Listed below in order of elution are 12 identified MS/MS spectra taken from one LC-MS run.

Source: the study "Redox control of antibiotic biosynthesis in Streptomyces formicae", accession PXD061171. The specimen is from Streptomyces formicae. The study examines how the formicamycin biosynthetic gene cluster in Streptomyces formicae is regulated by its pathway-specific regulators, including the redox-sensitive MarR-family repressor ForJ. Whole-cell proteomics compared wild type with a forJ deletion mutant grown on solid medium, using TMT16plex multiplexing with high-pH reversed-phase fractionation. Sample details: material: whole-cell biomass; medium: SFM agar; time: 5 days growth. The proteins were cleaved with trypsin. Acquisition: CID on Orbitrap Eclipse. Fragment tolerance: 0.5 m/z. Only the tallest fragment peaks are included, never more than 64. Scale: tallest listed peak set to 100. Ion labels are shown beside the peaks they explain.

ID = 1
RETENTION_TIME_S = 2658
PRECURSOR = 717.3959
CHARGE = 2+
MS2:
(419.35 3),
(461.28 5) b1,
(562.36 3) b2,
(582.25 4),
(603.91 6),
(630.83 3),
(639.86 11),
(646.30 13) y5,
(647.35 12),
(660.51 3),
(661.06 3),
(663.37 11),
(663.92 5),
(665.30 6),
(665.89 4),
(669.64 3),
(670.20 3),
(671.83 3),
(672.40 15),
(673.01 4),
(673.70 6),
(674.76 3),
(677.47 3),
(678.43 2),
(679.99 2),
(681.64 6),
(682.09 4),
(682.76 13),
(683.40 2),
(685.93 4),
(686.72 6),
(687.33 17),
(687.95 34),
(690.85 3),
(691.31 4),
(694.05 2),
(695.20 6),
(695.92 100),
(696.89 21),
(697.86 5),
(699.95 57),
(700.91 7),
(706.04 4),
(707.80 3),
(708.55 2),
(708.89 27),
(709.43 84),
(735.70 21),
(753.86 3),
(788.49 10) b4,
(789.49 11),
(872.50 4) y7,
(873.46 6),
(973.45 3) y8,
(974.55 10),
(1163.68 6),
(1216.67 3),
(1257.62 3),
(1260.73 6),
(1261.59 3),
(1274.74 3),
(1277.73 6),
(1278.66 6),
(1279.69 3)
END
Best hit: [TMTpro]-RTPEIC[Carbamidomethyl]TPR
ID confidence: very likely, 90%
PTMs: a TMTpro tag on the N-terminus and carbamidomethylation on C6 | Calculated monoisotopic mass: 1432.7781 Da | Observed mass: 1432.777 Da | Order taken from the database: P3-E4, I5-R9

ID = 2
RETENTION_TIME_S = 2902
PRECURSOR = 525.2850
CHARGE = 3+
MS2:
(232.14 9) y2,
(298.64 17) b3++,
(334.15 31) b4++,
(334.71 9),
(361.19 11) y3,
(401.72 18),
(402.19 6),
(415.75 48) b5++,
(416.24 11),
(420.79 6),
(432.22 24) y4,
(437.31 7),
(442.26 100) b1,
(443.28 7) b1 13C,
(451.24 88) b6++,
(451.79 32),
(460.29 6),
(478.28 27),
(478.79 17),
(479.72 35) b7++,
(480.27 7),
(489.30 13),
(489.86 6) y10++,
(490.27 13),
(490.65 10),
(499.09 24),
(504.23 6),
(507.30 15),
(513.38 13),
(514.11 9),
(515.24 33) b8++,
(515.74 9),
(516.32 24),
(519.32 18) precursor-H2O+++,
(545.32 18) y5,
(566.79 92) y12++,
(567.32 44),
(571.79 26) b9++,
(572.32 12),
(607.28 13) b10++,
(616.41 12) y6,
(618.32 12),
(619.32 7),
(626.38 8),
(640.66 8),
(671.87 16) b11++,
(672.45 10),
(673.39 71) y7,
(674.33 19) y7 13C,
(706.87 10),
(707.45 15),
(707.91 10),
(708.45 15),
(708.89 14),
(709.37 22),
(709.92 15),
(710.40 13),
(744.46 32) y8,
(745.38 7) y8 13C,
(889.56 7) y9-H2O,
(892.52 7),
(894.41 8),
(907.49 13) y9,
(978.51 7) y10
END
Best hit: [TMTpro]-HPGAYAGALAEGR
ID confidence: near certain, 99%
PTMs: a TMTpro tag on the N-terminus | Calculated monoisotopic mass: 1572.8333 Da | From protein: Heme chaperone HemW (KY5_2673c, A0A291Q7I8) | Organism: Streptomyces formicae | Observed mass: 1572.833 Da | Order taken from the database: P2-G3, G12-R13

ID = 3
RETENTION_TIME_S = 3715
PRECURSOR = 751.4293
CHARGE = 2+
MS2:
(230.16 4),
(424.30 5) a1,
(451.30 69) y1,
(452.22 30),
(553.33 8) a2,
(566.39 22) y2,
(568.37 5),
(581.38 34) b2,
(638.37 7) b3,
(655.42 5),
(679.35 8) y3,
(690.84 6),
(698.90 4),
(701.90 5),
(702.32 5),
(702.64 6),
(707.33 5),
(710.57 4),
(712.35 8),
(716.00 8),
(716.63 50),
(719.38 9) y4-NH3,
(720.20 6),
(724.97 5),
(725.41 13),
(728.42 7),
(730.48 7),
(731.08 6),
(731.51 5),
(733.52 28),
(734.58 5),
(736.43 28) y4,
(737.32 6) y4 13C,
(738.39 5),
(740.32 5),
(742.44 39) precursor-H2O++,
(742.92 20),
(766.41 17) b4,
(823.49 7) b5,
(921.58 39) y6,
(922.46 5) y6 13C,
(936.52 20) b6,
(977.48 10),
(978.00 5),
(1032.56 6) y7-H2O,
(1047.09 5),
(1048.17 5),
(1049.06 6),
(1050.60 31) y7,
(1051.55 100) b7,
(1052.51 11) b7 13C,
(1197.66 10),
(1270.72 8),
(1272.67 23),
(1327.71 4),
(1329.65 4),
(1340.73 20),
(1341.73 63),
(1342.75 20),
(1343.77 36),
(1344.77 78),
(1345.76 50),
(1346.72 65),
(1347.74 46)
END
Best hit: [TMTpro]-FEGQGLDK[TMTpro]
ID confidence: near certain, 99%
PTMs: a TMTpro tag on the N-terminus and a TMTpro tag on K8 | Calculated monoisotopic mass: 1500.8433 Da | From protein: tRNA (guanine-N(7)-)-methyltransferase (trmB, A0A291QBJ3) | Organism: Streptomyces formicae | Observed mass: 1500.844 Da | Order taken from the database: none

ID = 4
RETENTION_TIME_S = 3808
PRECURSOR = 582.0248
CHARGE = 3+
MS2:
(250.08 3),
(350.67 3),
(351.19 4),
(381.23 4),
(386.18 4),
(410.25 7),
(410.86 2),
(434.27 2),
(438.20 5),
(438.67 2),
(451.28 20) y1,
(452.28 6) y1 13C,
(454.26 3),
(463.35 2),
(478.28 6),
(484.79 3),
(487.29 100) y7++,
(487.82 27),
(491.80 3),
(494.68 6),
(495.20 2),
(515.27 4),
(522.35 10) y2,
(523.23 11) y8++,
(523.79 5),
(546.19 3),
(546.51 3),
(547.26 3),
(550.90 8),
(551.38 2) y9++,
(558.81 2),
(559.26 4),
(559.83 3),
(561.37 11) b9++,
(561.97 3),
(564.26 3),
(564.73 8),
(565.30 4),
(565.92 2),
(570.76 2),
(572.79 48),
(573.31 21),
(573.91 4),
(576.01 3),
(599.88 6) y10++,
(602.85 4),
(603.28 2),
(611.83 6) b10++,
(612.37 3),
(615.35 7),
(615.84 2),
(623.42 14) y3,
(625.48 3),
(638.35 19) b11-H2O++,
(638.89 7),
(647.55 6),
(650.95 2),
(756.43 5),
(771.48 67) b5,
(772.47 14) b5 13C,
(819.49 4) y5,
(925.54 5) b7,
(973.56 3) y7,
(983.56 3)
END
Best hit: [TMTpro]-QLPGAPGPVTAK[TMTpro]
ID confidence: near certain, 99%
PTMs: a TMTpro tag on the N-terminus and a TMTpro tag on K12 | Calculated monoisotopic mass: 1743.0540 Da | From protein: aminodeoxychorismate lyase (KY5_1331c, A0A291Q3R9) | Organism: Streptomyces formicae | Observed mass: 1743.053 Da | Order taken from the database: Q1-L2, P6-G7, P8-V9

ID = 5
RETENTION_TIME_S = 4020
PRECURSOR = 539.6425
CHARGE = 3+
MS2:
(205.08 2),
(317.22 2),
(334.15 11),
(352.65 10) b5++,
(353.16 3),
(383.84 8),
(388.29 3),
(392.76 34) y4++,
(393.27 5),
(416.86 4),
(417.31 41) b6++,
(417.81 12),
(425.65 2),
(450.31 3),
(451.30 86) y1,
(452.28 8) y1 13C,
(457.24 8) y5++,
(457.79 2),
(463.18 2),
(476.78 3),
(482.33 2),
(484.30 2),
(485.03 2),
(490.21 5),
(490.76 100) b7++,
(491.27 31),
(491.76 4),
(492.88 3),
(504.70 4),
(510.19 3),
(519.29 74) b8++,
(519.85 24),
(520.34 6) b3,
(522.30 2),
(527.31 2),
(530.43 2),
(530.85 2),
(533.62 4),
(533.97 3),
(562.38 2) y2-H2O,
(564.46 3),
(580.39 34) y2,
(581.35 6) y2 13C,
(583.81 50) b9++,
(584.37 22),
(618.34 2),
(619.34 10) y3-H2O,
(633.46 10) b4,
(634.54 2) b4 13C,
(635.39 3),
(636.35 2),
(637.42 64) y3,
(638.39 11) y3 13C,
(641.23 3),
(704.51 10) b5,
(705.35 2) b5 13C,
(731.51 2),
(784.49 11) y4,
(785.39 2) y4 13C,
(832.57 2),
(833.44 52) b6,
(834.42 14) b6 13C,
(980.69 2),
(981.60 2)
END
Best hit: [TMTpro]-SGAIAEFGEK[TMTpro]
ID confidence: near certain, 99%
PTMs: a TMTpro tag on the N-terminus and a TMTpro tag on K10 | Calculated monoisotopic mass: 1615.9067 Da | From protein: Alanine--tRNA ligase (alaS, A0A291Q3J4) | Organism: Streptomyces formicae | Observed mass: 1615.906 Da | Order taken from the database: S1-A3

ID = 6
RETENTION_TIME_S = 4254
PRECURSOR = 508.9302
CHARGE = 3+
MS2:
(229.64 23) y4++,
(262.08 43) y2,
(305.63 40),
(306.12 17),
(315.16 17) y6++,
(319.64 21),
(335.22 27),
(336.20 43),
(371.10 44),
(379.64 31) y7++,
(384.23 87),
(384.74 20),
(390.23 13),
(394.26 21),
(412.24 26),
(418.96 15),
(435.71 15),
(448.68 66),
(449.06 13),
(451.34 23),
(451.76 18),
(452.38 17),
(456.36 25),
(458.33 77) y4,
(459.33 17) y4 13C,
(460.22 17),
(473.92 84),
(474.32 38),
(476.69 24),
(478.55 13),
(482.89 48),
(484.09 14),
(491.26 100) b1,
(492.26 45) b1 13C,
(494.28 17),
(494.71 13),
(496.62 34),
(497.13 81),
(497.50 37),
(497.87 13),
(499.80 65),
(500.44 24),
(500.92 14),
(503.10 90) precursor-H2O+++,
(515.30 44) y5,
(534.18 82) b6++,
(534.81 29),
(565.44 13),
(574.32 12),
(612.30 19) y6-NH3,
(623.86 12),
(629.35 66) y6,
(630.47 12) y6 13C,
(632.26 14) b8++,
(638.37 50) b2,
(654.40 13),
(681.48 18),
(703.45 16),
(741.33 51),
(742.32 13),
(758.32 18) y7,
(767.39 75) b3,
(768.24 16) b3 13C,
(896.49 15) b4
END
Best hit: [TMTpro]-WFEENGPVSR
ID confidence: near certain, 99%
PTMs: a TMTpro tag on the N-terminus | Calculated monoisotopic mass: 1523.7693 Da | From protein: Uncharacterized protein (KY5_3554, A0A291QAB7) | Organism: Streptomyces formicae | Observed mass: 1523.769 Da | Order taken from the database: P7-V8, S9-R10

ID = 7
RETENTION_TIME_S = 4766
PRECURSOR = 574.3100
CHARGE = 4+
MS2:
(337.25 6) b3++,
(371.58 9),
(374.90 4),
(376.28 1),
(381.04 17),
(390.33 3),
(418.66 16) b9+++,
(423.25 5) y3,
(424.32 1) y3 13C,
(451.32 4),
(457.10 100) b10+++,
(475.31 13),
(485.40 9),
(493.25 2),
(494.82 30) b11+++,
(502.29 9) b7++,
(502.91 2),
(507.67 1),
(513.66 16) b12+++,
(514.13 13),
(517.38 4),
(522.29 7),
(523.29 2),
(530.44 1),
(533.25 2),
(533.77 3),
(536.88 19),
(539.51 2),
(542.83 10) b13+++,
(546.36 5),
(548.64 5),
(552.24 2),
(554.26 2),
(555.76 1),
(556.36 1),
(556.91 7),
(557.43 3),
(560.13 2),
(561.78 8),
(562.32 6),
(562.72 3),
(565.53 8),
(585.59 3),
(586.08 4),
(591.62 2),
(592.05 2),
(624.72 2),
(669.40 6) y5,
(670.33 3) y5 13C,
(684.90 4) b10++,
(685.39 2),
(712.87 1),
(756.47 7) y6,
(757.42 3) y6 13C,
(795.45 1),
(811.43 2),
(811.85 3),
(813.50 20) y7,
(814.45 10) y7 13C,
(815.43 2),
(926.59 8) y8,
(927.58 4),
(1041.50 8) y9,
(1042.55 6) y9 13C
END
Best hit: [TMTpro]-RPDGSVSHLDLGSFVFTR
ID confidence: near certain, 99%
PTMs: a TMTpro tag on the N-terminus | Calculated monoisotopic mass: 2293.2140 Da | From protein: Beta-lactamase (KY5_4029c, A0A291QC29) | Organism: Streptomyces formicae | Observed mass: 2293.211 Da | Order taken from the database: R1-D3, G4-S7, H8-L9, F14-V15, F16-R18

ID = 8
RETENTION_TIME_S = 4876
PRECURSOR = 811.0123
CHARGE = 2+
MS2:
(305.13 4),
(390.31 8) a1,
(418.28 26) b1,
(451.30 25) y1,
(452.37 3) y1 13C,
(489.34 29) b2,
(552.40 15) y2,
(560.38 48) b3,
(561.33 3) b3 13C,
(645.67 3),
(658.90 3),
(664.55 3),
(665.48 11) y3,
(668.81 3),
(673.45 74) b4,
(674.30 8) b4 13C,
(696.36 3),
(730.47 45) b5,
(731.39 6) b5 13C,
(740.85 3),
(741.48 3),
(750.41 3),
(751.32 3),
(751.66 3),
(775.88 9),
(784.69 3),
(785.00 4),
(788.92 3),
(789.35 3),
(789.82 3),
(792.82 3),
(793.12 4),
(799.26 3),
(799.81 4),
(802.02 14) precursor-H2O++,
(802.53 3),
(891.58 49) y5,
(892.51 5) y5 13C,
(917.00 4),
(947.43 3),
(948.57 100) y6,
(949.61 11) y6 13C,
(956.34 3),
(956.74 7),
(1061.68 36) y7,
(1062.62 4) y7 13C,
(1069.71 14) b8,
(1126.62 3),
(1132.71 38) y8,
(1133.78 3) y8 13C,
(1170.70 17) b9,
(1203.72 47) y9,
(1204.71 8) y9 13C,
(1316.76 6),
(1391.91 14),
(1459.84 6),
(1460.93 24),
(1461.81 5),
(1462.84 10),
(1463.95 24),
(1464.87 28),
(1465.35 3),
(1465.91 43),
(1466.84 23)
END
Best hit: [TMTpro]-LAALGPELTK[TMTpro]
ID confidence: near certain, 99%
PTMs: a TMTpro tag on the N-terminus and a TMTpro tag on K10 | Calculated monoisotopic mass: 1620.0107 Da | From protein: Uncharacterized protein (KY5_2432, A0A291Q6N6) | Organism: Streptomyces formicae | Observed mass: 1620.010 Da | Order taken from the database: P6-E7

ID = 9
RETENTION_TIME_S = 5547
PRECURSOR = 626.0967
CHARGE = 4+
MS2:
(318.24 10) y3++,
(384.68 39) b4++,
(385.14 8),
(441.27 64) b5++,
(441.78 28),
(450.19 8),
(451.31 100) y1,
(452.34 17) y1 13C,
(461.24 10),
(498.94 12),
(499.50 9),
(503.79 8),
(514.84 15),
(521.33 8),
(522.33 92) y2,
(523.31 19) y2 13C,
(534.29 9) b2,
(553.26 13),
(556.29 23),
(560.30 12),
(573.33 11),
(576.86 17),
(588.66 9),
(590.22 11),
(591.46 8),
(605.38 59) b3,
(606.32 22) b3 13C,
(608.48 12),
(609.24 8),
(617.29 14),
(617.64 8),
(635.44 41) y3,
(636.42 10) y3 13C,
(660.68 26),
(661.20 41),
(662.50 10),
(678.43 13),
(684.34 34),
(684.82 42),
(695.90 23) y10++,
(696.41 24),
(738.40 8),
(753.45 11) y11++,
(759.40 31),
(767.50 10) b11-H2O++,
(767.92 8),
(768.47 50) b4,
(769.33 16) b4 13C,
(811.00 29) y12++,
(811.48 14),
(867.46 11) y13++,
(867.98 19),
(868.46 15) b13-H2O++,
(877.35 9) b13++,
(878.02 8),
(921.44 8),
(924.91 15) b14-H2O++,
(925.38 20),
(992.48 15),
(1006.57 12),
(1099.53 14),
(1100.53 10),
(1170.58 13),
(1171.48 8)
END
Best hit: [TMTpro]-TQAYLDDPETLDSILAK[TMTpro]
ID confidence: near certain, 99%
PTMs: a TMTpro tag on the N-terminus and a TMTpro tag on K17 | Calculated monoisotopic mass: 2500.3558 Da | From protein: Tryptophan--tRNA ligase (trpS, A0A291QEG7) | Organism: Streptomyces formicae | Observed mass: 2500.358 Da | Order taken from the database: T1-Q2, P8-S13

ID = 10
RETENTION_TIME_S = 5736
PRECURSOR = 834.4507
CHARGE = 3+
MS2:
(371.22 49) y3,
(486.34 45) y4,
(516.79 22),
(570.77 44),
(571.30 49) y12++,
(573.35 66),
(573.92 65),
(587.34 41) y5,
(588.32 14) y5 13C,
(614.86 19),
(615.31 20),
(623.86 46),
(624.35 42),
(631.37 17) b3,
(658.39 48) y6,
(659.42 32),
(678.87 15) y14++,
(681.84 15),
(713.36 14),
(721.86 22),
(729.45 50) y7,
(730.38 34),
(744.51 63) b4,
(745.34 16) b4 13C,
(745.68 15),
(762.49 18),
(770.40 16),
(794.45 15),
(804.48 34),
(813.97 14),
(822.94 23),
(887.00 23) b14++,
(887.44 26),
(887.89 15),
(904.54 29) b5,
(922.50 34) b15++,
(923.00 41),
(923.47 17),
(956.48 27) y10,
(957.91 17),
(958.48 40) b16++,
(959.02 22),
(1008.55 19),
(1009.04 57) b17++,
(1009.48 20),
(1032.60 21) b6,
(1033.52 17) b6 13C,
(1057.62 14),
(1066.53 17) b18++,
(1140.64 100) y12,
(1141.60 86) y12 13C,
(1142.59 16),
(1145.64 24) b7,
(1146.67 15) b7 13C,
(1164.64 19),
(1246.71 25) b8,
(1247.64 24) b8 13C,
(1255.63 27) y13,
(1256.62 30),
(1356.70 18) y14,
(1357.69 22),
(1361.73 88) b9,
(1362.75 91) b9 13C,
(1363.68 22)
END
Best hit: [TMTpro]-VNLLC[Carbamidomethyl]QLTDPSGGLAATDPVR
ID confidence: near certain, 99%
PTMs: a TMTpro tag on the N-terminus and carbamidomethylation on C5 | Calculated monoisotopic mass: 2500.3280 Da | From protein: Succinate dehydrogenase flavoprotein subunit (KY5_5206c, A0A291QFH3) | Organism: Streptomyces formicae | Observed mass: 2500.330 Da | Order taken from the database: V1-L3, P10-S11, G12-L14, P19-R21

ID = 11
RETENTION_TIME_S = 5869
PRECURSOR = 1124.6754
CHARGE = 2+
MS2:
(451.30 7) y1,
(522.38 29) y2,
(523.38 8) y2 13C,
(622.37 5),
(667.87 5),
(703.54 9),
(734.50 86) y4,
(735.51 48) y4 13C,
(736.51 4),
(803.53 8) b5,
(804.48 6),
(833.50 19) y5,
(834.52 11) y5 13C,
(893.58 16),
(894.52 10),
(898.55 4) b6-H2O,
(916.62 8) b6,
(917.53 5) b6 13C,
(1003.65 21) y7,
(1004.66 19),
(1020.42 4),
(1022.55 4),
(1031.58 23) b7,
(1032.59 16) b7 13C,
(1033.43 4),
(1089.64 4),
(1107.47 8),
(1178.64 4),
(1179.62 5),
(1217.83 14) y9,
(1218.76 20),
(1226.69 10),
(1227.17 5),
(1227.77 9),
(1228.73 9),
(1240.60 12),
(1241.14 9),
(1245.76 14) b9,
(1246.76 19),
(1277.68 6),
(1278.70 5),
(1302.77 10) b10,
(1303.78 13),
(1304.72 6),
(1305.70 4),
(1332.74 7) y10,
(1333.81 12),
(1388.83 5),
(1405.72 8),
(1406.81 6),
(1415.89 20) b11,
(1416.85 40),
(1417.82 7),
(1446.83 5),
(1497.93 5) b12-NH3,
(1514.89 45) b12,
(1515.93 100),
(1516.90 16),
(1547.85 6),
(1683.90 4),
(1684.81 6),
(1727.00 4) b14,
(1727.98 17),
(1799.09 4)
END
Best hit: [TMTpro]-GINLTIDTLGLVPDAK[TMTpro]
ID confidence: near certain, 99%
PTMs: a TMTpro tag on the N-terminus and a TMTpro tag on K16 | Calculated monoisotopic mass: 2247.3335 Da | From protein: Putative secreted protein (KY5_6592c, A0A291QIJ2) | Organism: Streptomyces formicae | Observed mass: 2247.336 Da | Order taken from the database: G1-T5, T8-L9, P13-D14

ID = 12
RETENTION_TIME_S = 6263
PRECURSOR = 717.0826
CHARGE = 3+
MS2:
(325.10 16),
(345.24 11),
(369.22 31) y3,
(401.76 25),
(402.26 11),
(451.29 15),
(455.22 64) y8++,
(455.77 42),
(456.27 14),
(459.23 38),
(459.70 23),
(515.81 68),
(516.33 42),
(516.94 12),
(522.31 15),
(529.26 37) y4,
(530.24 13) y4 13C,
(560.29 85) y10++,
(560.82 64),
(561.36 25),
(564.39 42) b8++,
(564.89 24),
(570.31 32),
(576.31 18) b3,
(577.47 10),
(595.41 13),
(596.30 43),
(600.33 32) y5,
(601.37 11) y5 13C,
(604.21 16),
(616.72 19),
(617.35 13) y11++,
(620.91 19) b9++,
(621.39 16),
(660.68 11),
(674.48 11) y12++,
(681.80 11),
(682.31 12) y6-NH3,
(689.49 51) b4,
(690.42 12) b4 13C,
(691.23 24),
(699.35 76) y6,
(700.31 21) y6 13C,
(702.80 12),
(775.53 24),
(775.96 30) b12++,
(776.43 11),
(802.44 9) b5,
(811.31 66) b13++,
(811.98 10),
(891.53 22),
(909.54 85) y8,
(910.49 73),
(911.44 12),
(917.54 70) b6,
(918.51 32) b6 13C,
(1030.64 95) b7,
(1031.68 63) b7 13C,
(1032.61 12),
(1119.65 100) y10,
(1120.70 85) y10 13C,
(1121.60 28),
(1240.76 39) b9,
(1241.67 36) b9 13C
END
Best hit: [TMTpro]-EAALLDLPLPLVAC[Carbamidomethyl]PPR
ID confidence: near certain, 99%
PTMs: a TMTpro tag on the N-terminus and carbamidomethylation on C14 | Calculated monoisotopic mass: 2148.2301 Da | From protein: DNA polymerase III epsilon subunit (KY5_2824, A0A291Q889) | Organism: Streptomyces formicae | Observed mass: 2148.226 Da | Order taken from the database: E1-A3, P10-L11, P15-R17